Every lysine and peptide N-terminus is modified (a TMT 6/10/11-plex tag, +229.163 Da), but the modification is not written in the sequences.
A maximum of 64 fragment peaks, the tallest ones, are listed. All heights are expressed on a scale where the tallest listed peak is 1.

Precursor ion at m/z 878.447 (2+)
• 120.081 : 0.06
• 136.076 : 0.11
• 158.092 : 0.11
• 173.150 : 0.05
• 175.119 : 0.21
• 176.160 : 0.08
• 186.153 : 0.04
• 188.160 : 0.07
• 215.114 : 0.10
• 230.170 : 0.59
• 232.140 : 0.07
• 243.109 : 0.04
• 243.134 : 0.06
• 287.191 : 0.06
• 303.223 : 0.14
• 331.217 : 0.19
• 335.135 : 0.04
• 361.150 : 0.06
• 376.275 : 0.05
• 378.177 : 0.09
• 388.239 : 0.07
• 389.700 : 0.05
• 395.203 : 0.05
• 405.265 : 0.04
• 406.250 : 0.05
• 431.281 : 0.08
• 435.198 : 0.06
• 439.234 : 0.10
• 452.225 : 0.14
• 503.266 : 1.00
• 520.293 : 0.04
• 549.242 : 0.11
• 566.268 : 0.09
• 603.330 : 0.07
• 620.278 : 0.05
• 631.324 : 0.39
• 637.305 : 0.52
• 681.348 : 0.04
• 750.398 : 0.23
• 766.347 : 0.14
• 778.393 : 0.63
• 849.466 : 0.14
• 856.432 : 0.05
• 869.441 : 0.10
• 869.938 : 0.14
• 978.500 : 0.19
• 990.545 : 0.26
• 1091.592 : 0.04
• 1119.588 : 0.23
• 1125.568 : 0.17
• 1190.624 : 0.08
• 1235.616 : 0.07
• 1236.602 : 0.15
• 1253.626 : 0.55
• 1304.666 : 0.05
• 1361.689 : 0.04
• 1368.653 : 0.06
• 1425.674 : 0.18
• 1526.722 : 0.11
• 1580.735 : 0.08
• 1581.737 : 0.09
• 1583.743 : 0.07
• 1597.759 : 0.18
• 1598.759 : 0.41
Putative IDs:
1. TGDQFVLEANGYGR (confident)
Calculated monoisotopic mass: 1754.8791 Da; Matched intensity: 80%; Bond coverage: 12 of 13; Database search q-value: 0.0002; From protein: Medium-chain acyl-CoA ligase ACSF2, mitochondrial (Acsf2, Q9VMR6); Location: 460-473; Species: Drosophila melanogaster; Precursor neutral mass: 1754.879 Da; Order not fixed by the main ion series: V6-L7
Fragment annotation:
imm. F: 120.081
imm. Y: 136.076
y1-NH3: 158.092
y1: 175.119
y2-NH3: 215.114
tag ion: 230.170
y2: 232.140
int ANG: 243.109
int LE: 243.134
a1: 303.223
b1: 331.217
int NGY: 335.135
y3-NH3: 378.177
b2: 388.239
y3: 395.203
y4-NH3: 435.198
y4: 452.225
b3: 503.266
y5-NH3: 549.242
y5: 566.268
a4: 603.330
y6-NH3: 620.278
b4: 631.324
y6: 637.305
a5: 750.398
y7: 766.347
b5: 778.393
parent-H2O++: 869.441
parent-NH3++: 869.938
y9: 978.500
b7: 990.545
a8: 1091.592
b8: 1119.588
y10: 1125.568
b9: 1190.624
y11-H2O: 1235.616
y11-NH3: 1236.602
y11: 1253.626
b10: 1304.666
b11: 1361.689
y12: 1368.653
y13: 1425.674

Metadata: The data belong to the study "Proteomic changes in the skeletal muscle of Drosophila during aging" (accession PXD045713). This one is from Drosophila melanogaster. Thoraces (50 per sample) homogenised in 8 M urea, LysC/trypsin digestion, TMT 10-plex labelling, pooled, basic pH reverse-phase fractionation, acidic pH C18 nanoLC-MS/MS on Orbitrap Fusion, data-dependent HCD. Sample conditions: run type: fraction series; strain: w1118; material: thorax (skeletal muscle), male; mixed conditions: age 1 week and 8 weeks; fraction: 12. Peptides were generated by digestion with trypsin. MS2 spectra: HCD, acquired on Orbitrap Fusion.